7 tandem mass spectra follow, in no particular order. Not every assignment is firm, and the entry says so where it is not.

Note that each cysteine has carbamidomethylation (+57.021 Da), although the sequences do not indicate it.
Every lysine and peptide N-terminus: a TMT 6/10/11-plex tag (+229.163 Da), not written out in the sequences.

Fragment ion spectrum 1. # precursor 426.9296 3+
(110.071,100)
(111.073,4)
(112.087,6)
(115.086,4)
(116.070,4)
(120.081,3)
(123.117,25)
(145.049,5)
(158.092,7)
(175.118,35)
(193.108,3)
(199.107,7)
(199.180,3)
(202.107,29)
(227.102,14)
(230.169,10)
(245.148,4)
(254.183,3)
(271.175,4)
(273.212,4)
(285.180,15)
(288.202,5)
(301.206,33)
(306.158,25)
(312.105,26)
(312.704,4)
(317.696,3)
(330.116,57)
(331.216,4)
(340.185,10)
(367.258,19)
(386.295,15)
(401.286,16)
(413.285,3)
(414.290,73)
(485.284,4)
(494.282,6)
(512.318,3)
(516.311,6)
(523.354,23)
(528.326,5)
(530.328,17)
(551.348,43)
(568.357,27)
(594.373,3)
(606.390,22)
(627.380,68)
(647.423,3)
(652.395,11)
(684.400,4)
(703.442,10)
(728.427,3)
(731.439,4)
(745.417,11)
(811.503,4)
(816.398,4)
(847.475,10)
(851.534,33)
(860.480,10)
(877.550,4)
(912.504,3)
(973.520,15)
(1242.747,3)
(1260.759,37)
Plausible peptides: {"AIHTPELLR": "99%"}
Precursor mass error: +0.9 ppm
Explained intensity: 55%
Organism: Nematostella vectensis
Order not shown by the fragments: none
Fragment ions:
(110.071,100) [immonium H]
(111.073,4) [immonium H iso1]
(112.087,6) [immonium R-17]
(115.086,4) [none]
(116.070,4) [none]
(120.081,3) [none]
(123.117,25) [none]
(145.049,5) [none]
(158.092,7) [y(1)-17]
(175.118,35) [y(1)]
(193.108,3) [none]
(199.107,7) [internal TP]
(199.180,3) [none]
(202.107,29) [none]
(227.102,14) [internal PE]
(230.169,10) [whole tag]
(245.148,4) [none]
(254.183,3) [none]
(271.175,4) [y(2)-17]
(273.212,4) [a(1)]
(285.180,15) [none]
(288.202,5) [y(2)]
(301.206,33) [b(1)]
(306.158,25) [none]
(312.105,26) [none]
(312.704,4) [none]
(317.696,3) [b(4)-18(2+)]
(330.116,57) [none]
(331.216,4) [none]
(340.185,10) [internal PEL]
(367.258,19) [none]
(386.295,15) [a(2)]
(401.286,16) [y(3)]
(413.285,3) [none]
(414.290,73) [b(2)]
(485.284,4) [none]
(494.282,6) [none]
(512.318,3) [y(4)-18]
(516.311,6) [none]
(523.354,23) [a(3)]
(528.326,5) [none]
(530.328,17) [y(4)]
(551.348,43) [b(3)]
(568.357,27) [none]
(594.373,3) [none]
(606.390,22) [none]
(627.380,68) [y(5)]
(647.423,3) [none]
(652.395,11) [b(4)]
(684.400,4) [none]
(703.442,10) [none]
(728.427,3) [y(6)]
(731.439,4) [b(5)-18]
(745.417,11) [none]
(811.503,4) [none]
(816.398,4) [none]
(847.475,10) [y(7)-18]
(851.534,33) [none]
(860.480,10) [b(6)-18]
(877.550,4) [none]
(912.504,3) [none]
(973.520,15) [none]
(1242.747,3) [none]
(1260.759,37) [none]

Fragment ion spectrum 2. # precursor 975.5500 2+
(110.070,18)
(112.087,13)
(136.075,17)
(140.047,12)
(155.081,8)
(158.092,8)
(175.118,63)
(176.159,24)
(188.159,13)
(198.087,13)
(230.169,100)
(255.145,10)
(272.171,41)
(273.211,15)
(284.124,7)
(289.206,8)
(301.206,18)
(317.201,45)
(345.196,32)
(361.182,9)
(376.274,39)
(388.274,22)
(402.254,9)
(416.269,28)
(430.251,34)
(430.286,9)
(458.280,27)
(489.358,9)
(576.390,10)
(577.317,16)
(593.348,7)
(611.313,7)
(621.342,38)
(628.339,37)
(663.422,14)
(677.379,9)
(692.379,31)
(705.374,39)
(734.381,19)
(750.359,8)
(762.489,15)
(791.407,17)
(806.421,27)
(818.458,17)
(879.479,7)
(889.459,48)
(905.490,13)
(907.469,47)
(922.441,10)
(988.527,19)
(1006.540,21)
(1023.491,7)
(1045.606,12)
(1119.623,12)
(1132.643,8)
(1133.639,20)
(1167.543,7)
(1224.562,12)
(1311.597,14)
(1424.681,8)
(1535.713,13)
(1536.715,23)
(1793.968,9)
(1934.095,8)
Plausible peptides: {"AEFQISPADVSSLK": "99%"}
Precursor mass error: -1.1 ppm
Explained intensity: 30%
Order not shown by the fragments: P7-D9
Fragment ions:
(110.070,18) [none]
(112.087,13) [none]
(136.075,17) [none]
(140.047,12) [none]
(155.081,8) [none]
(158.092,8) [none]
(175.118,63) [none]
(176.159,24) [none]
(188.159,13) [none]
(198.087,13) [none]
(230.169,100) [whole tag]
(255.145,10) [none]
(272.171,41) [none]
(273.211,15) [a(1)]
(284.124,7) [internal PAD]
(289.206,8) [none]
(301.206,18) [b(1)]
(317.201,45) [none]
(345.196,32) [none]
(361.182,9) [none]
(376.274,39) [y(1)]
(388.274,22) [none]
(402.254,9) [a(2)]
(416.269,28) [none]
(430.251,34) [b(2)]
(430.286,9) [none]
(458.280,27) [none]
(489.358,9) [y(2)]
(576.390,10) [y(3)]
(577.317,16) [b(3)]
(593.348,7) [none]
(611.313,7) [none]
(621.342,38) [none]
(628.339,37) [none]
(663.422,14) [y(4)]
(677.379,9) [a(4)]
(692.379,31) [none]
(705.374,39) [b(4)]
(734.381,19) [none]
(750.359,8) [none]
(762.489,15) [y(5)]
(791.407,17) [none]
(806.421,27) [none]
(818.458,17) [b(5)]
(879.479,7) [none]
(889.459,48) [none]
(905.490,13) [b(6)]
(907.469,47) [none]
(922.441,10) [none]
(988.527,19) [none]
(1006.540,21) [none]
(1023.491,7) [none]
(1045.606,12) [y(8)]
(1119.623,12) [none]
(1132.643,8) [y(9)]
(1133.639,20) [none]
(1167.543,7) [none]
(1224.562,12) [none]
(1311.597,14) [none]
(1424.681,8) [none]
(1535.713,13) [none]
(1536.715,23) [none]
(1793.968,9) [none]
(1934.095,8) [none]

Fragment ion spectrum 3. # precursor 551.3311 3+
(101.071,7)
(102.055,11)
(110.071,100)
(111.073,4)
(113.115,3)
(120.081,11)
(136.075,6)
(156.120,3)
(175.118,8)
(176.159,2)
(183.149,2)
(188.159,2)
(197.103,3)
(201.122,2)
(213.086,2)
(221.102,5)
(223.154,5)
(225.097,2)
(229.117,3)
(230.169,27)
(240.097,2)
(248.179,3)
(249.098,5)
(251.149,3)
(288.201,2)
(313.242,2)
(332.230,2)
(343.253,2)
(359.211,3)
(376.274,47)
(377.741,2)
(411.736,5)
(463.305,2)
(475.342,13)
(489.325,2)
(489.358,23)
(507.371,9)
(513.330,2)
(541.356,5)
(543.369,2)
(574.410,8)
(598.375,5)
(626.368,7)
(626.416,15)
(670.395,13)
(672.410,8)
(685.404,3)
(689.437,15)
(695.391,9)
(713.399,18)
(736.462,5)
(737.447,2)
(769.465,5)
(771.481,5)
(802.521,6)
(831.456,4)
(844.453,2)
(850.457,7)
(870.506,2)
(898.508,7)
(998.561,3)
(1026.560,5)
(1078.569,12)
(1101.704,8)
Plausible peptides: {"EGPLSHLDVVK": "99%"}
Precursor mass error: +0.3 ppm
Explained intensity: 62%
Organism: Nematostella vectensis
Order not shown by the fragments: G2-L4
Fragment ions:
(101.071,7) [none]
(102.055,11) [immonium E]
(110.071,100) [immonium H]
(111.073,4) [immonium H iso1]
(113.115,3) [none]
(120.081,11) [none]
(136.075,6) [none]
(156.120,3) [none]
(175.118,8) [none]
(176.159,2) [none]
(183.149,2) [none]
(188.159,2) [none]
(197.103,3) [internal SH-28]
(201.122,2) [internal LS]
(213.086,2) [none]
(221.102,5) [none]
(223.154,5) [internal HL-28]
(225.097,2) [internal SH]
(229.117,3) [internal LD]
(230.169,27) [whole tag]
(240.097,2) [none]
(248.179,3) [none]
(249.098,5) [none]
(251.149,3) [internal HL]
(288.201,2) [none]
(313.242,2) [none]
(332.230,2) [none]
(343.253,2) [none]
(359.211,3) [b(1)]
(376.274,47) [y(1)]
(377.741,2) [none]
(411.736,5) [none]
(463.305,2) [none]
(475.342,13) [y(2)]
(489.325,2) [none]
(489.358,23) [none]
(507.371,9) [none]
(513.330,2) [none]
(541.356,5) [none]
(543.369,2) [none]
(574.410,8) [y(3)]
(598.375,5) [a(4)]
(626.368,7) [b(4)]
(626.416,15) [none]
(670.395,13) [none]
(672.410,8) [y(4)-17]
(685.404,3) [a(5)]
(689.437,15) [y(4)]
(695.391,9) [b(5)-18]
(713.399,18) [b(5)]
(736.462,5) [none]
(737.447,2) [none]
(769.465,5) [none]
(771.481,5) [none]
(802.521,6) [y(5)]
(831.456,4) [none]
(844.453,2) [none]
(850.457,7) [b(6)]
(870.506,2) [none]
(898.508,7) [none]
(998.561,3) [none]
(1026.560,5) [none]
(1078.569,12) [b(8)]
(1101.704,8) [none]

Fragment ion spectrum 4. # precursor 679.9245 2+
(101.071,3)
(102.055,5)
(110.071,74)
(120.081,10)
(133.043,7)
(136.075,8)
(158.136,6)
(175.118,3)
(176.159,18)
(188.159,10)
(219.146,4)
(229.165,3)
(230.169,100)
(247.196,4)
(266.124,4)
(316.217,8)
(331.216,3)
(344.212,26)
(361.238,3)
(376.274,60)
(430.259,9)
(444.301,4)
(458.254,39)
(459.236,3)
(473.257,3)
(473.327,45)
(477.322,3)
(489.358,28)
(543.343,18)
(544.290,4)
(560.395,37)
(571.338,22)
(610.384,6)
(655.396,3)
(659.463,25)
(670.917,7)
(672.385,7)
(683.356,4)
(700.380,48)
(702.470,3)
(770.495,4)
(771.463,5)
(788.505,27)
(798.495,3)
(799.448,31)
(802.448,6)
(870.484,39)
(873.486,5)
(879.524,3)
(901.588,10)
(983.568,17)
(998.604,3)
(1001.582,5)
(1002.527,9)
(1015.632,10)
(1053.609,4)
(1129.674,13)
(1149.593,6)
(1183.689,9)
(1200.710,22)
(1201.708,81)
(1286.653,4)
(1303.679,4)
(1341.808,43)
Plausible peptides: {"NNIEVALK": "99%"}
Precursor mass error: +0.7 ppm
Explained intensity: 56%
Organism: Nematostella vectensis
Order not shown by the fragments: none
Fragment ions:
(101.071,3) [none]
(102.055,5) [immonium E]
(110.071,74) [none]
(120.081,10) [none]
(133.043,7) [none]
(136.075,8) [none]
(158.136,6) [none]
(175.118,3) [none]
(176.159,18) [none]
(188.159,10) [none]
(219.146,4) [none]
(229.165,3) [none]
(230.169,100) [whole tag]
(247.196,4) [none]
(266.124,4) [none]
(316.217,8) [a(1)]
(331.216,3) [none]
(344.212,26) [b(1)]
(361.238,3) [none]
(376.274,60) [y(1)]
(430.259,9) [a(2)]
(444.301,4) [none]
(458.254,39) [b(2)]
(459.236,3) [none]
(473.257,3) [none]
(473.327,45) [none]
(477.322,3) [none]
(489.358,28) [y(2)]
(543.343,18) [a(3)]
(544.290,4) [none]
(560.395,37) [y(3)]
(571.338,22) [b(3)]
(610.384,6) [none]
(655.396,3) [none]
(659.463,25) [y(4)]
(670.917,7) [parent-18(2+)]
(672.385,7) [a(4)]
(683.356,4) [b(4)-17]
(700.380,48) [b(4)]
(702.470,3) [none]
(770.495,4) [y(5)-18]
(771.463,5) [none]
(788.505,27) [y(5)]
(798.495,3) [none]
(799.448,31) [b(5)]
(802.448,6) [none]
(870.484,39) [b(6)]
(873.486,5) [none]
(879.524,3) [none]
(901.588,10) [y(6)]
(983.568,17) [b(7)]
(998.604,3) [y(7)-17]
(1001.582,5) [none]
(1002.527,9) [none]
(1015.632,10) [y(7)]
(1053.609,4) [none]
(1129.674,13) [none]
(1149.593,6) [none]
(1183.689,9) [none]
(1200.710,22) [none]
(1201.708,81) [none]
(1286.653,4) [none]
(1303.679,4) [none]
(1341.808,43) [none]

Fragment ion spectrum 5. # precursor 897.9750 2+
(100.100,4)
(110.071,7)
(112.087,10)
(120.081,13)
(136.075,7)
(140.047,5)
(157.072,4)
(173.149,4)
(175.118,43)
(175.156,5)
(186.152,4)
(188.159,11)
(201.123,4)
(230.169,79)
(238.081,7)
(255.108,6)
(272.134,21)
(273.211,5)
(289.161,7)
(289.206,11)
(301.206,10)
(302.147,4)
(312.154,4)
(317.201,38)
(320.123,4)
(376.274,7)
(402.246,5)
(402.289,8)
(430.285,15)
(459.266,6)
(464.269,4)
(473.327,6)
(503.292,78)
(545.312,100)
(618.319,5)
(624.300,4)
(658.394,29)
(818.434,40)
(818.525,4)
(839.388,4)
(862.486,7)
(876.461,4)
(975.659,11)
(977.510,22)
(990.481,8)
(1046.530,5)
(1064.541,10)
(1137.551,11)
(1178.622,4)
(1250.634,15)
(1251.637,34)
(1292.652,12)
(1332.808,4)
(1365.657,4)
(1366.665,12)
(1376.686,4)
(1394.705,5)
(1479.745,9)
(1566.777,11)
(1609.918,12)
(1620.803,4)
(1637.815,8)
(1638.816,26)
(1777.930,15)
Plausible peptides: no confident match

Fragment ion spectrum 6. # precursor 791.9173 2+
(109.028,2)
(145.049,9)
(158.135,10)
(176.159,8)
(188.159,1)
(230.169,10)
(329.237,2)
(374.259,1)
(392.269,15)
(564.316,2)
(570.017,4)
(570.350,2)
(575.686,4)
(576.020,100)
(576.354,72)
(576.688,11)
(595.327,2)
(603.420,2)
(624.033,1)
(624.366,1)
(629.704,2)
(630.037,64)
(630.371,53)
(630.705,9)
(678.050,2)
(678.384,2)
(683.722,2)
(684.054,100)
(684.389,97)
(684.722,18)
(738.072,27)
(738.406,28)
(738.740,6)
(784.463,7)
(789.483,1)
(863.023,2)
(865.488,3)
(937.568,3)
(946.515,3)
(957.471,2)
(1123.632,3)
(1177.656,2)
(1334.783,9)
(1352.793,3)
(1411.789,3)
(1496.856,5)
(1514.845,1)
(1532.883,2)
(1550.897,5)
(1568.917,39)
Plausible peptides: no confident match

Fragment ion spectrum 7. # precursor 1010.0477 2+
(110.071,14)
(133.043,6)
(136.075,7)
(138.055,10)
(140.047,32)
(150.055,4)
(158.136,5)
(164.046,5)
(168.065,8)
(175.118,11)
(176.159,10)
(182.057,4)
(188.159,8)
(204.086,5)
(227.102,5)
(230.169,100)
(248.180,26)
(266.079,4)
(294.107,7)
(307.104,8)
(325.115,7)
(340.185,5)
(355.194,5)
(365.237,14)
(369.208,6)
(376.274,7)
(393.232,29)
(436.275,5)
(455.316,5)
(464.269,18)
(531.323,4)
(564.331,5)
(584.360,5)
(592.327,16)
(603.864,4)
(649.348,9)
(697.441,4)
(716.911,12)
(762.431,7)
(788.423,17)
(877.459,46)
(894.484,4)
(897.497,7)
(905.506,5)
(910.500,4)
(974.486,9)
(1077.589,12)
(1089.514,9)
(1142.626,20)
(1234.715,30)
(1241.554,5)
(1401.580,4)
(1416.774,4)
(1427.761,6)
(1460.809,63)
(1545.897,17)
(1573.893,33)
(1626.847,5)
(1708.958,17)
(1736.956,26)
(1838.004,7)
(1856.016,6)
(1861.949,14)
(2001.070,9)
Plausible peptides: unidentified

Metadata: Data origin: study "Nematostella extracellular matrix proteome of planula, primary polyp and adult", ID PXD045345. In terms of species, the sample is from Nematostella vectensis. The sample was digested using trypsin. Measurements were performed with Q Exactive as the instrument.